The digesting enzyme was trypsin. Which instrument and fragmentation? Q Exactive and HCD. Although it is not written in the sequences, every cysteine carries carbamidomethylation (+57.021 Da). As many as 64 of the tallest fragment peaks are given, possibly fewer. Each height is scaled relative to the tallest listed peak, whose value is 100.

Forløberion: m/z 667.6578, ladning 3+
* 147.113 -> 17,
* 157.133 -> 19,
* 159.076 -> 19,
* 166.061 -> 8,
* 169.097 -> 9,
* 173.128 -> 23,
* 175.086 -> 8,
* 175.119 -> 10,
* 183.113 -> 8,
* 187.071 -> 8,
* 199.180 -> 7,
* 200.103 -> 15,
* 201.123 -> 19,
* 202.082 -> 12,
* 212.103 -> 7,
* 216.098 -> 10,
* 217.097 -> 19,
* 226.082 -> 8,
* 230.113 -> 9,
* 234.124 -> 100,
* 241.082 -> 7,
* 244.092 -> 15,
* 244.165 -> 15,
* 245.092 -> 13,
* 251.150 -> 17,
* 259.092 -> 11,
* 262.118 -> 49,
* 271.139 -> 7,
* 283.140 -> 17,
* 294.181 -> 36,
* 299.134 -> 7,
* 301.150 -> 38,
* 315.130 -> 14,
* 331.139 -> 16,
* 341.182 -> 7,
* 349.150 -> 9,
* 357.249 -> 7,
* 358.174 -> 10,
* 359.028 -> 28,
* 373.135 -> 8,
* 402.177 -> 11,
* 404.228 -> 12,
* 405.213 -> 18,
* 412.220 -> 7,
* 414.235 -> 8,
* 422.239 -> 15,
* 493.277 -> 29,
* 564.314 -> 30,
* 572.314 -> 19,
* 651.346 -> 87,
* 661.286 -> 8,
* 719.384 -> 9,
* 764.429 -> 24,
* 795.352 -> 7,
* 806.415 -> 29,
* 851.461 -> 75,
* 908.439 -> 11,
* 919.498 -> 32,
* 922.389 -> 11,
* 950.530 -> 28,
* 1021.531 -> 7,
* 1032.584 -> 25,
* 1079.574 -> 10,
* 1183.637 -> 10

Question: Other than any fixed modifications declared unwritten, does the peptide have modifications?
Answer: No, there is none to report.

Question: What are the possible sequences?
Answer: NFSASATNEEVSLSAAQFK
Posterior probability: 0.99
Could also be: none

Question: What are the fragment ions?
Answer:
147.113  y1 +K
294.181  y2 +F
422.239  y3 +Q
493.277  y4 +A
564.314  y5 +A
651.346  y6 +S
764.429  y7 +L
851.461  y8 +S
950.530  y9 +V
1079.574  y10 +E
262.118  b2 +NF
349.150  b3 +S
922.389  b9
404.228  y3-H2O
405.213  y3-NH3
245.092  b2-NH3
331.139  b3-H2O
402.177  b4-H2O
234.124  a2
159.076  SA internal
173.128  SL-CO internal
183.113  SL-H2O internal
200.103  AQ internal
201.123  SL internal
212.103  ASA-H2O internal
216.098  TN internal
226.082  NE-H2O internal
230.113  ASA internal
241.082  EE-H2O internal
244.092  NE internal
259.092  EE internal
271.139  AAQ internal
358.174  SAAQ internal
373.135  NEE internal
Probably mixed in: NSVILSFPQATR (2+, m/z 666.87): y1 175.119, b2 202.082, b3 301.150, b4 414.235, y5 572.314, y6 719.384, y7 806.415, y8 919.498, y9 1032.584